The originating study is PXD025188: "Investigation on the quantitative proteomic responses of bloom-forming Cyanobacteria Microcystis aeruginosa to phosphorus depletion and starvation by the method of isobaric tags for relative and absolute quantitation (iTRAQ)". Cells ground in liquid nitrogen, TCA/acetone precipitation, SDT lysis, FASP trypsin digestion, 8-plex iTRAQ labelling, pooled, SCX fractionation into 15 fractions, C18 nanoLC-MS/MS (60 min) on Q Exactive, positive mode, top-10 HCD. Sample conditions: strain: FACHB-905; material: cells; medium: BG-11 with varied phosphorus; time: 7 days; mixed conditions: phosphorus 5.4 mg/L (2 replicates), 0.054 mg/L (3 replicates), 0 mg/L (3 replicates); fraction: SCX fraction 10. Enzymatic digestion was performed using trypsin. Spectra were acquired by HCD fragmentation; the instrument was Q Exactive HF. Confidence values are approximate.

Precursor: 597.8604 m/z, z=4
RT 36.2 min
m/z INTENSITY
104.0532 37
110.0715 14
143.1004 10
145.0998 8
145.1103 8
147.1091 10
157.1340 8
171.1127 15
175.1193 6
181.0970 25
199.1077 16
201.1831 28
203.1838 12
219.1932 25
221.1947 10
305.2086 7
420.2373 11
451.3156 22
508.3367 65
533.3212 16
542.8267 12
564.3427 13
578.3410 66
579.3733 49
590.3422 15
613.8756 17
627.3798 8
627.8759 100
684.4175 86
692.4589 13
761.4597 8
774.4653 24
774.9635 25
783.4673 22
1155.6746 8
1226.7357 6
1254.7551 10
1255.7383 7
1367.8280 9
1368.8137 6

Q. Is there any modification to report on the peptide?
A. Yes, the peptide is modified: an iTRAQ 8-plex tag on the N-terminus and an iTRAQ 8-plex tag on K18.

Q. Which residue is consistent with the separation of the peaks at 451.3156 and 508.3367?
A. gap=57.0211; residue=glycine (G); residue mass=57.0215

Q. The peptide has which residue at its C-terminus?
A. Lysine, written K.

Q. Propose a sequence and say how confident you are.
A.
1) (itraq8)-GIDRPAIGAVLPTMLAGK(itraq8): confident

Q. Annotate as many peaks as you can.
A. 627.8759 [b10++], 684.4175 [b11++], 578.3410 [b9++], 508.3367 [y2], 579.3733 [y3], 104.0532 [M immonium], 181.0970 [internal-PT-H2O], 774.9635 [b13-H2O++ 13C], 774.4653 [b13-H2O++], 783.4673 [b13++], 451.3156 [y1], 199.1077 [internal-PT], 590.3422 [b3], 171.1127 [internal-IG], 692.4589 [y4], 542.8267 [b8++], 1254.7551 [b10], 1367.8280 [b11], 1155.6746 [b9]

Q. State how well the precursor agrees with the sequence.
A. m/z calculated: 597.8619. Resulting error: -2.5 ppm.

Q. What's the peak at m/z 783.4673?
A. The annotation at m/z 783.4673 is b13++, which stands for the first 13 residues (GIDRPAIGAVLPT), charge 2+.

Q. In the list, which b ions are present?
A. b3, b8, b9, b10, b11 and b13.